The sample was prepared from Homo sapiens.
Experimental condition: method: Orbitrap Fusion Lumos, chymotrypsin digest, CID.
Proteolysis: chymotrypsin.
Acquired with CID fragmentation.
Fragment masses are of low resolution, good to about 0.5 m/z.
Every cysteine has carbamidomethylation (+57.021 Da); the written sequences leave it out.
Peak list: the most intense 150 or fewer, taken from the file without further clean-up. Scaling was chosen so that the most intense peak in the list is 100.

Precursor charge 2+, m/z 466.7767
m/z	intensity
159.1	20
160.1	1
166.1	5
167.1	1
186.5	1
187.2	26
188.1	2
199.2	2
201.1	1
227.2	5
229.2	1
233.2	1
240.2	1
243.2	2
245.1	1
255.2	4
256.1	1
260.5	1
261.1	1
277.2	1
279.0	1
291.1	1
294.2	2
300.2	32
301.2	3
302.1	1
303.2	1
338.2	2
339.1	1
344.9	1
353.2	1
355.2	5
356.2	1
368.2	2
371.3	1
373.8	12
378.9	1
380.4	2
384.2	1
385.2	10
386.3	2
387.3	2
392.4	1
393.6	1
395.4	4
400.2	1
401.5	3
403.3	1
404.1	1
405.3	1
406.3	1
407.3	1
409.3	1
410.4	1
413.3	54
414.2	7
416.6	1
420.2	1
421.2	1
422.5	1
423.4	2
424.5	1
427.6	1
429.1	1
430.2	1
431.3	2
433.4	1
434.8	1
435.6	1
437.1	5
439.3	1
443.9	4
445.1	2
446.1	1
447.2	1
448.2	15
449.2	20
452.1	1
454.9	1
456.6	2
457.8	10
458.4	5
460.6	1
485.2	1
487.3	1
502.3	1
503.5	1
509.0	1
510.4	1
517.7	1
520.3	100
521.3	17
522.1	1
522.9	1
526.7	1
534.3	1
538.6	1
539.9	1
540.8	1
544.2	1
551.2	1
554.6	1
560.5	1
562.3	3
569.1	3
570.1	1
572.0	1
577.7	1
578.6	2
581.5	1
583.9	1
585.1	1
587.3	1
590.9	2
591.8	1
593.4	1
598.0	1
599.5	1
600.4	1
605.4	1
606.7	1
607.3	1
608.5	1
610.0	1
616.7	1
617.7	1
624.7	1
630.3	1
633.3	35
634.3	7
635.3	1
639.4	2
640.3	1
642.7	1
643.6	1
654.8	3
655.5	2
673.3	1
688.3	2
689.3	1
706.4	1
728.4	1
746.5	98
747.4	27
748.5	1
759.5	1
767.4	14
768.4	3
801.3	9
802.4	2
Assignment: SVLLPEKF (confidence 0.99)
Chemical formula: C45H73N9O12 | Monoisotopic mass: 931.5379 Da | Mass error: +1.0 ppm | Bonds covered: 5 of 7 | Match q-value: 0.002 | Observed mass: 931.539 Da | Termini: one end was not made by the enzyme
Explained peaks:
166.1: y1 +F
294.2: y2 +K
520.3: y4 +PE
633.3: y5 +L
746.5: y6 +L
373.8: y6^2
187.2: b2 +SV
300.2: b3 +L
413.3: b4 +L
639.4: b6 +PE
767.4: b7 +K
395.4: b4-H2O
159.1: a2
385.2: a4
457.8: prec-H2O^2
414.2: b4 13C
521.3: y4 13C
634.3: y5 13C
640.3: b6 13C
747.4: y6 13C
768.4: b7 13C